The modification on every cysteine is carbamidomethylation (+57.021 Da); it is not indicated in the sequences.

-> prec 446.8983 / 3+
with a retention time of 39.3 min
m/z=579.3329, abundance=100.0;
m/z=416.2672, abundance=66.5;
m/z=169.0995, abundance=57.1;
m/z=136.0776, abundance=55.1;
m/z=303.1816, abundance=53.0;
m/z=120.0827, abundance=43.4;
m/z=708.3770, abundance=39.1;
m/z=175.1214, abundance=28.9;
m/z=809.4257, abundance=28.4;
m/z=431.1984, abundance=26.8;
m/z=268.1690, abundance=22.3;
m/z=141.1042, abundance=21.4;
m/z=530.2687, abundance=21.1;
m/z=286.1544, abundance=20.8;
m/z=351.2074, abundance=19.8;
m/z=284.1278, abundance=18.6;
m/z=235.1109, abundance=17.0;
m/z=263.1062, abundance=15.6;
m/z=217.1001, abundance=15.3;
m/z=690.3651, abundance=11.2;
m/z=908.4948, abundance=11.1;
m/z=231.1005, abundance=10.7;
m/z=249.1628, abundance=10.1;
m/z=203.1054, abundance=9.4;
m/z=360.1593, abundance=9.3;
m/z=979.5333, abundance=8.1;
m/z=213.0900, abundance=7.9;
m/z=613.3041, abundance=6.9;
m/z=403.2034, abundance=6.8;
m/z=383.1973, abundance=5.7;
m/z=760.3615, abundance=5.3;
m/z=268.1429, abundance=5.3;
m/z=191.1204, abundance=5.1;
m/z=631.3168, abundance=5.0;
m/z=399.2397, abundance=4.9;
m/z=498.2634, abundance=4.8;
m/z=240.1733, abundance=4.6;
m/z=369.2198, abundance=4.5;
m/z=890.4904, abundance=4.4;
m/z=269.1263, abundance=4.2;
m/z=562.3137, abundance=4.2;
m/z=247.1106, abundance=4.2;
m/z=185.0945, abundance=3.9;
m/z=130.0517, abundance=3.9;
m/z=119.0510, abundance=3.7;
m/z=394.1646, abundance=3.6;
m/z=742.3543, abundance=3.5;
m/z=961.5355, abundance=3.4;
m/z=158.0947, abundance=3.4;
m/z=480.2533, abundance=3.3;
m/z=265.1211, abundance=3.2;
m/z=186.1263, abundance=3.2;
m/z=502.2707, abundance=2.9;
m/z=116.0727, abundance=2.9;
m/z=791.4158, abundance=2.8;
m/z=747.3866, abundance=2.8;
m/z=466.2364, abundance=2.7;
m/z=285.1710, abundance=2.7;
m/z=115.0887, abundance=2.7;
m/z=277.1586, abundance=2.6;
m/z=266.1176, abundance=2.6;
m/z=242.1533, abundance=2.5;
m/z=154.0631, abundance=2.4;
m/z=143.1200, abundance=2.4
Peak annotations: {"175.1214": "y1+ +R", "303.1816": "y2+ +Q", "416.2672": "y3+ +I", "579.3329": "y4+ +Y", "708.3770": "y5+ +E", "809.4257": "y6+ +T", "908.4948": "y7+ +V", "979.5333": "y8+ +A", "263.1062": "b2+ +FD", "360.1593": "b3+ +P", "431.1984": "b4+ +A", "530.2687": "b5+ +V", "631.3168": "b6+ +T", "760.3615": "b7+ +E", "158.0947": "y1-NH3+", "285.1710": "y2-H2O+", "286.1544": "y2-NH3+", "399.2397": "y3-NH3+", "690.3651": "y5-H2O+", "791.4158": "y6-H2O+", "890.4904": "y7-H2O+", "613.3041": "b6-H2O+", "742.3543": "b7-H2O+", "235.1109": "a2+", "403.2034": "a4+", "502.2707": "a5+", "141.1042": "int PA-CO", "169.0995": "int PA", "185.0945": "int DP-CO", "203.1054": "int TE-CO", "213.0900": "int DP", "231.1005": "int TE", "242.1533": "int IQ", "249.1628": "int YI-CO", "268.1690": "int PAV", "277.1586": "int YI", "284.1278": "int DPA", "369.2198": "int PAVT", "383.1973": "int DPAV", "394.1646": "int TEY", "498.2634": "int PAVTE", "120.0827": "imm. F", "136.0776": "imm. Y"}
Putative peptide: FDPAVTEYIQR
Conf.: 99%
Modifications: none; Explained intensity: 89%; Protein: Fructose-1,6-bisphosphatase 1 (FBP1, P09467); Residues: 220-230; Taxon: Homo sapiens; Neutral mass: 1337.673 Da

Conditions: Sample source (organism): Homo sapiens. The experiment used HCD for fragmentation.